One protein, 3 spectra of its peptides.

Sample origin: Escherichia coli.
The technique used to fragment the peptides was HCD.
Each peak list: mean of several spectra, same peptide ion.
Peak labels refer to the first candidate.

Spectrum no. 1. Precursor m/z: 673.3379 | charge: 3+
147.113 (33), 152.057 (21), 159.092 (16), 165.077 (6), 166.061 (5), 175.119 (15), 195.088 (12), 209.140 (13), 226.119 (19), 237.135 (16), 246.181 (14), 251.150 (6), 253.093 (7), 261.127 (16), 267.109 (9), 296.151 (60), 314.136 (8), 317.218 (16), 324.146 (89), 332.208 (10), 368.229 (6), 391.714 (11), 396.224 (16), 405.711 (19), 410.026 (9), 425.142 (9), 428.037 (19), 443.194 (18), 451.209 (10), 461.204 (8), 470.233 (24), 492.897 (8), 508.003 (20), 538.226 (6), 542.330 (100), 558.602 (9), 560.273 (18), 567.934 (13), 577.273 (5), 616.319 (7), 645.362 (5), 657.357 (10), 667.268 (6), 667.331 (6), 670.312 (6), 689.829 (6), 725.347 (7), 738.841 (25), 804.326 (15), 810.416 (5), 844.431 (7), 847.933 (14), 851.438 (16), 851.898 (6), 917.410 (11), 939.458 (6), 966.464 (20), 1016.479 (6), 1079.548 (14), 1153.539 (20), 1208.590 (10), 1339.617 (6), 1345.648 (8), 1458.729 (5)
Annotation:
- 147.113: y1 +K
- 246.181: y2 +V
- 317.218: y3 +A
- 542.330: y5 +PQ
- 657.357: y6 +D
- 851.438: y8 +GH
- 966.464: y9 +D
- 1079.548: y10 +I
- 1208.590: y11 +E
- 1345.648: y12 +H
- 1458.729: y13 +I
- 847.933: y15++ +HV
- 324.146: b2 +HW
- 461.204: b3 +H
- 560.273: b4 +V
- 810.416: b6 +IH
- 405.711: b6++
- 939.458: b7 +E
- 470.233: b7++
- 738.841: b12++
- 443.194: b3-H2O
- 296.151: a2
- 667.331: precursor-H2O+++
- 195.088: GH internal
- 209.140: HV-CO internal
- 226.119: PQ internal
- 237.135: HV internal
- 251.150: IH internal
- 253.093: HD internal
- 267.109: HE internal
- 396.224: PQAV internal
- 425.142: DGHD internal
- 159.092: imm W
Candidate: HWHVIHEIDGHDPQAVK
Certainty: high

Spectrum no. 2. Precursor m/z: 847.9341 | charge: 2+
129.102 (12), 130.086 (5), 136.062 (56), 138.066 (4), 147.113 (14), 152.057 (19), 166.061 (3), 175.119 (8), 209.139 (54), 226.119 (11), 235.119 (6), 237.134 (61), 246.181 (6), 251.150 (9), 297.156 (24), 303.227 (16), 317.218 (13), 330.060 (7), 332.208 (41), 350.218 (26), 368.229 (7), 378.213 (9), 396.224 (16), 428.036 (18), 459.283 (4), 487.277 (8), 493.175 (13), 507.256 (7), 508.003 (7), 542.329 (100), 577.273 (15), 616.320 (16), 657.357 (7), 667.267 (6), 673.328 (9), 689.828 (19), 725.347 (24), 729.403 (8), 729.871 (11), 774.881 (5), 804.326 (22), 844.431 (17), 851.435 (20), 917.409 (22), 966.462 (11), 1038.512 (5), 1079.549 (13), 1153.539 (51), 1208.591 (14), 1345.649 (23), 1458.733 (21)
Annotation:
- 147.113: y1 +K
- 246.181: y2 +V
- 317.218: y3 +A
- 542.329: y5 +PQ
- 657.357: y6 +D
- 851.435: y8 +GH
- 966.462: y9 +D
- 1079.549: y10 +I
- 1208.591: y11 +E
- 1345.649: y12 +H
- 673.328: y12++
- 1458.733: y13 +I
- 729.871: y13++
- 237.134: b2 +HV
- 350.218: b3 +I
- 487.277: b4 +H
- 616.320: b5 +E
- 729.403: b6 +I
- 844.431: b7 +D
- 1038.512: b9 +GH
- 1153.539: b10 +D
- 577.273: b10++
- 689.828: b12++ +PQ
- 725.347: b13++ +A
- 774.881: b14++ +V
- 129.102: y1-H2O
- 130.086: y1-NH3
- 332.208: b3-H2O
- 209.139: a2
- 459.283: a4
- 226.119: PQ internal
- 251.150: IH internal
- 297.156: PQA internal
- 396.224: PQAV internal
Candidate: HVIHEIDGHDPQAVK
Certainty: high

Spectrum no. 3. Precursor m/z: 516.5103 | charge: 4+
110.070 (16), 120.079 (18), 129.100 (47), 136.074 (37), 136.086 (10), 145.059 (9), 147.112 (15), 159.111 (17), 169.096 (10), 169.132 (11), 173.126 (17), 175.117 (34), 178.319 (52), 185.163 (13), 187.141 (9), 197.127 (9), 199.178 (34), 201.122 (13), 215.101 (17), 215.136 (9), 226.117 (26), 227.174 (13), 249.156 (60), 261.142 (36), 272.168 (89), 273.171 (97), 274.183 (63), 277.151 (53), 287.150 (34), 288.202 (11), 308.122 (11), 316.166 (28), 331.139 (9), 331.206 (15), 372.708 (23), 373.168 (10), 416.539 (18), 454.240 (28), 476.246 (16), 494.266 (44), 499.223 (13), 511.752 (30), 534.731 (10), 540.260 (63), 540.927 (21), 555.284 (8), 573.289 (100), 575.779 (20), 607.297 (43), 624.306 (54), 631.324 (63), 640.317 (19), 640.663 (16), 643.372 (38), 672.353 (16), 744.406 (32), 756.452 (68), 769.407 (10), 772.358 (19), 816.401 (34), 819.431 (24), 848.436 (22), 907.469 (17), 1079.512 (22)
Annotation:
- 175.117: y1 +R
- 274.183: y2 +V
- 331.206: y3 +G
- 494.266: y4 +Y
- 631.324: y5 +H
- 316.166: y5++
- 744.406: y6 +I
- 372.708: y6++
- 907.469: y7 +Y
- 454.240: y7++
- 511.752: y8++ +N(+0.98)
- 1079.512: y9 +G
- 540.260: y9++
- 575.779: y10++ +A
- 624.306: y11++ +P
- 416.539: y11+++
- 607.297: y16+++
- 640.317: y17+++ +V
- 145.059: b2 +GS
- 816.401: b8
- 226.117: b3-H2O
- 169.096: PA internal
- 173.126: SL-CO internal
- 201.122: SL internal
- 249.156: YI-CO internal
- 277.151: YI internal
- 373.168: KED internal
- 110.070: imm H
- 136.074: imm Y
Candidate: GSVSLKEDPAGN(+0.98)YIHYGVR
Certainty: high

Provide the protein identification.
Transketolase 2 (tktB, P33570).

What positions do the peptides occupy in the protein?
HWHVIHEIDGHDPQAVK (208-224), HVIHEIDGHDPQAVK (210-224), GSVSLKEDPAGNYIHYGVR (391-409).

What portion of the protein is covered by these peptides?
Coverage by residue: 36 of 667 (5%).